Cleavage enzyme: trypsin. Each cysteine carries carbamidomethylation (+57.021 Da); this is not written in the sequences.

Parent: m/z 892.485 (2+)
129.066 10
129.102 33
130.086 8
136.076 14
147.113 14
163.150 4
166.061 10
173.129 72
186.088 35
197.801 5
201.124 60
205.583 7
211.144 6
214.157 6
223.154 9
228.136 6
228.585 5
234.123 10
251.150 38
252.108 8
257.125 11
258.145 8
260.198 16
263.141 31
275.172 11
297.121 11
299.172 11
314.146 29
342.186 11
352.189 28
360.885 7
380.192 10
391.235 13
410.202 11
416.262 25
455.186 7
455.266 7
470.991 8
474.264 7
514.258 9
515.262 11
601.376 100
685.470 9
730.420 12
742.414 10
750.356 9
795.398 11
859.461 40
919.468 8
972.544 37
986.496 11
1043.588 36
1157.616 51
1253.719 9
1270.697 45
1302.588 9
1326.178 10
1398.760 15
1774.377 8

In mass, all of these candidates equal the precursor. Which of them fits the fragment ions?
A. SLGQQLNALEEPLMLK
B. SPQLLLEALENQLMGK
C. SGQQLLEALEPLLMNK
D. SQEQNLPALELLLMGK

A

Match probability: 0.99
Fragment ions:
| m/z | ion |
|---|---|
| 129.102 | y1-H2O+ |
| 130.086 | y1-NH3+ |
| 147.113 | y1+ |
| 173.129 | a2+ |
| 186.088 | int. GQ |
| 201.124 | b2+ |
| 211.144 | int. PL |
| 228.136 | int. LN |
| 257.125 | int. QQ |
| 258.145 | b3+ |
| 260.198 | y2+ |
| 299.172 | int. LGQ |
| 314.146 | int. GQQ |
| 342.186 | int. PLM |
| 391.235 | y3+ |
| 455.266 | int. PLML |
| 514.258 | b5+ |
| 601.376 | y5+ |
| 730.420 | y6+ |
| 795.398 | b8-NH3+ |
| 859.461 | y7+ |
| 972.544 | y8+ |
| 1043.588 | y9+ |
| 1157.616 | y10+ |
| 1270.697 | y11+ |
| 1398.760 | y12+ |